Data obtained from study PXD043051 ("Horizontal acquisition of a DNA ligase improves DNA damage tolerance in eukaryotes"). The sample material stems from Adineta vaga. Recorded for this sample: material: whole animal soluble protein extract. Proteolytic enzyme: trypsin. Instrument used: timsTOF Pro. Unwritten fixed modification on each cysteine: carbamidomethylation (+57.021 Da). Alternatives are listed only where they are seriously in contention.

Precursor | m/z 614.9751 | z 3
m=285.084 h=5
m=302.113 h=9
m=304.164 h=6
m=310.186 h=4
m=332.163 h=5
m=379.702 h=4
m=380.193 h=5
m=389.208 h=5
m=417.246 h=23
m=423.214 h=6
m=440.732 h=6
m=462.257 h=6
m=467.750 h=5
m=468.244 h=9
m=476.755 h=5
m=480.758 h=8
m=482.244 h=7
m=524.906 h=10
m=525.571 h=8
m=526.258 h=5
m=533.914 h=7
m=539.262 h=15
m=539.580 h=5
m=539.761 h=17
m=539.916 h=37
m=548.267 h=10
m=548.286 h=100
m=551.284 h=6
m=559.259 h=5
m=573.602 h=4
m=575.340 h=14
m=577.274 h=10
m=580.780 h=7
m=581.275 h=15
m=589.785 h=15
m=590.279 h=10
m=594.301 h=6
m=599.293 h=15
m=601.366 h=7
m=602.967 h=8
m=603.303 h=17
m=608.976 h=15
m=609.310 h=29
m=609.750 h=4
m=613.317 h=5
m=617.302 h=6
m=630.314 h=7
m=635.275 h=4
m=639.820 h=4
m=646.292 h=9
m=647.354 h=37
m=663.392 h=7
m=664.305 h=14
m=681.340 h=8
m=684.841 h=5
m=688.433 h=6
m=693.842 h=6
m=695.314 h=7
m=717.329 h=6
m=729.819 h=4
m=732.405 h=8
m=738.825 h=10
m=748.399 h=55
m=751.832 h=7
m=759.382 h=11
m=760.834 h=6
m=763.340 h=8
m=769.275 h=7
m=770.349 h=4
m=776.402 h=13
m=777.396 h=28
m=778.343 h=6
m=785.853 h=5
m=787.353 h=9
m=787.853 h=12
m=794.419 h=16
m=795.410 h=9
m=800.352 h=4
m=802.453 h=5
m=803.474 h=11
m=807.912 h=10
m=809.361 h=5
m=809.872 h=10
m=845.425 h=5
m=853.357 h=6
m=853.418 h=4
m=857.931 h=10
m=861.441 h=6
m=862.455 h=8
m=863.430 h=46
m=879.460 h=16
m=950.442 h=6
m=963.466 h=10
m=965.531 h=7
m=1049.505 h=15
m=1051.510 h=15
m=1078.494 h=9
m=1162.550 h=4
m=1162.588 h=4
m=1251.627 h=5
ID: QTNLHSLWDTVMIER
Confidence: very strong
Calculated mass: 1841.9094 Da; Explained intensity: 52%; Backbone bonds with an ion: 11 of 14; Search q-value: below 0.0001; Stretches of unproven order: T2-L4, E14-R15
Assignments:
302.11  WD internal
304.16  y2
332.16  b6-H2O^2
417.25  y3
423.21  y7-H2O^2
482.24  b8-NH3^2
539.26  b9-H2O^2
539.76  b9-NH3^2
548.27  b9^2
548.29  y4
577.27  b5-NH3
589.79  b10-H2O^2
590.28  b10-NH3^2
594.30  b5
608.98  p-H2O^3
609.31  p-NH3^3
639.82  b11-NH3^2
647.35  y5
664.31  b6-NH3
681.34  b6
684.84  y11-H2O^2
693.84  y11^2
748.40  y6
776.40  b7-H2O
777.40  b7-NH3
794.42  b7
845.43  y7-H2O
857.93  y14^2
863.43  y7
963.47  b8-NH3
1049.51  y8
1078.49  b9-NH3
1162.59  y9